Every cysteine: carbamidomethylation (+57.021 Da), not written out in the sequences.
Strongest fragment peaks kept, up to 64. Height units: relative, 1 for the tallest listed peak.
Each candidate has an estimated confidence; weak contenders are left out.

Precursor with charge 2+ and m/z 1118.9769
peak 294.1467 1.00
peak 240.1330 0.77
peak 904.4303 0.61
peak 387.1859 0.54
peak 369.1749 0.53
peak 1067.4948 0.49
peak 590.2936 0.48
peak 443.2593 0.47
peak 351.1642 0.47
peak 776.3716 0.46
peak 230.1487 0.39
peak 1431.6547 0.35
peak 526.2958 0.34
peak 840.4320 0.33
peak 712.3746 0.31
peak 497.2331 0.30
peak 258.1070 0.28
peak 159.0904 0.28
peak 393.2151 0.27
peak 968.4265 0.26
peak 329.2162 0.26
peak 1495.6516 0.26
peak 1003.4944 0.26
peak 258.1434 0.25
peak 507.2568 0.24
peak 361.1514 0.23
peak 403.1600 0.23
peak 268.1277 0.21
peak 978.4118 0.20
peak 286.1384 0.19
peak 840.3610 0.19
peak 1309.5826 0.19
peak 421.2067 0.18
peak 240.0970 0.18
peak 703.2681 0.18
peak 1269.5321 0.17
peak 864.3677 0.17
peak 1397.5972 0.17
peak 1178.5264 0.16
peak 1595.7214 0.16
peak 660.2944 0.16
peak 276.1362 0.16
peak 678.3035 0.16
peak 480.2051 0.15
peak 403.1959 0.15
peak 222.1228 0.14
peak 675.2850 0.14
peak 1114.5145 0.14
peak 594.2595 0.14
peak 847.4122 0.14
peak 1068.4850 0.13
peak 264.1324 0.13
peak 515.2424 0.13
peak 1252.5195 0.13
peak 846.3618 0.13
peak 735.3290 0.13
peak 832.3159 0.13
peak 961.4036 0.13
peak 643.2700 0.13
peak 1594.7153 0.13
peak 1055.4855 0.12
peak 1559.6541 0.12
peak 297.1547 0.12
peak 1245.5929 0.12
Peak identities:
294.1467,y2
393.2151,y3
507.2568,y4
968.4265,y8
1559.6541,y13
258.1434,b2
387.1859,b3
515.2424,b4
678.3035,b5
735.3290,b6
864.3677,b7
978.4118,b8
1269.5321,b10
1397.5972,b12
276.1362,y2-H2O
329.2162,y3-CH4SO
443.2593,y4-CH4SO
590.2936,y5-CH4SO
776.3716,y6-CH4SO
847.4122,y7-CH4SO
904.4303,y8-CH4SO
1067.4948,y9-CH4SO
1495.6516,y13-CH4SO
240.1330,b2-H2O
369.1749,b3-H2O
497.2331,b4-H2O
660.2944,b5-H2O
846.3618,b7-H2O
230.1487,a2
240.0970,internal-EQ-H2O
258.1070,internal-EQ
361.1514,internal-M(+15.99)NV
159.0904,Imm-W
ID: EKEQYGENQYGAWM(+15.99)NVM(+15.99)K (confidence 0.99)
Mods: oxidation on M14 and oxidation on M17; Monoisotopic mass: 2235.9565 Da; Mass error: -7.7 ppm; Explained intensity: 64%; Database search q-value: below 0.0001; Source protein: Nitrilase/cyanide hydratase and apolipoprotein N-acyltransferase (Fjoh_3416, A5FEE2); Position in protein: 187-204; Protein's organism: Flavobacterium johnsoniae; Precursor neutral mass: 2235.939 Da; Residues whose order the peaks leave open: E1-K2, Q9-Y10, G11-A12, W13-M14, M17-K18

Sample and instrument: Biological source: Flavobacterium johnsoniae UW101. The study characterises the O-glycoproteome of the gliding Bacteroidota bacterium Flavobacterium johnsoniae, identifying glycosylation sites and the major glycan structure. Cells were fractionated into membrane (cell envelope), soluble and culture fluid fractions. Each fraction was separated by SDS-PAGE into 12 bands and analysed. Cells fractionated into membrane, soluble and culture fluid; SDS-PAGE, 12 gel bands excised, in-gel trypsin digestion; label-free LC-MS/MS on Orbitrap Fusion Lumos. Sample conditions: strain: UW101; material: soluble fraction; extract: SDS-PAGE gel bands, trypsin digest. The protein sample was treated with trypsin for digestion. Acquisition instrument: Orbitrap Fusion Lumos.